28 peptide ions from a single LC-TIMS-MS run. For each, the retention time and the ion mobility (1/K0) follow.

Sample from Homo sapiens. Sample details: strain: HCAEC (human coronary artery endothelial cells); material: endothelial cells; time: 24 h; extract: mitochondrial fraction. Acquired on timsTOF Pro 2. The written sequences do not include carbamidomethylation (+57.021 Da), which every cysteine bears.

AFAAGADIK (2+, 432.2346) RT 13.9 min; 1/K0 = 0.762
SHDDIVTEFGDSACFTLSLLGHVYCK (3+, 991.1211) RT 51.7 min; 1/K0 = 1.168
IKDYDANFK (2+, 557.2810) RT 11.0 min; 1/K0 = 0.866
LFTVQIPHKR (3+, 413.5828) RT 18.3 min; 1/K0 = 0.725
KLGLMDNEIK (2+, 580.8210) RT 18.8 min; 1/K0 = 0.924
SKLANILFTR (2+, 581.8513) RT 25.9 min; 1/K0 = 0.915
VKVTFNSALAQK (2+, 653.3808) RT 17.9 min; 1/K0 = 0.953
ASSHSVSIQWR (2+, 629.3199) RT 14.7 min; 1/K0 = 0.940
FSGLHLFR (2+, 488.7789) RT 26.8 min; 1/K0 = 0.832
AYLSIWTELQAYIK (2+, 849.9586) RT 52.3 min; 1/K0 = 1.141
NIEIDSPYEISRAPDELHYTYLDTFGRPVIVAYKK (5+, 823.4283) RT 44.0 min; 1/K0 = 1.013
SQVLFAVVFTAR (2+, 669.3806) RT 46.0 min; 1/K0 = 1.025
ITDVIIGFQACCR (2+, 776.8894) RT 35.4 min; 1/K0 = 1.028
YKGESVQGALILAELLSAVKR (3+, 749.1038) RT 50.1 min; 1/K0 = 0.997
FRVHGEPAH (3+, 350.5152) RT 7.6 min; 1/K0 = 0.731
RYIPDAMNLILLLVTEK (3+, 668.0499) RT 53.2 min; 1/K0 = 0.953
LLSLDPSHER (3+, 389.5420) RT 17.7 min; 1/K0 = 0.727
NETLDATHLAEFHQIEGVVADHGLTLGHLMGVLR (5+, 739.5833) RT 50.1 min; 1/K0 = 0.980
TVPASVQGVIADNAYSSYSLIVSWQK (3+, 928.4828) RT 50.7 min; 1/K0 = 1.127
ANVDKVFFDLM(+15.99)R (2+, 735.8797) RT 31.8 min; 1/K0 = 1.018
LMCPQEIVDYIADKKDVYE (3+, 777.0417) RT 46.0 min; 1/K0 = 1.013
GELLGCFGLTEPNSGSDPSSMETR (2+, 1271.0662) RT 41.1 min; 1/K0 = 1.269
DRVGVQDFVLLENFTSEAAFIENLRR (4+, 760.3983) RT 52.0 min; 1/K0 = 0.988
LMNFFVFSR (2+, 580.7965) RT 46.1 min; 1/K0 = 0.900
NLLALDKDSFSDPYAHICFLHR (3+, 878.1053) RT 42.3 min; 1/K0 = 1.046
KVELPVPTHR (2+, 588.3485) RT 13.8 min; 1/K0 = 0.883
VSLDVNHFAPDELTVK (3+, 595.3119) RT 36.2 min; 1/K0 = 0.825
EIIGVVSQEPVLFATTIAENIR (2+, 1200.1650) RT 52.7 min; 1/K0 = 1.310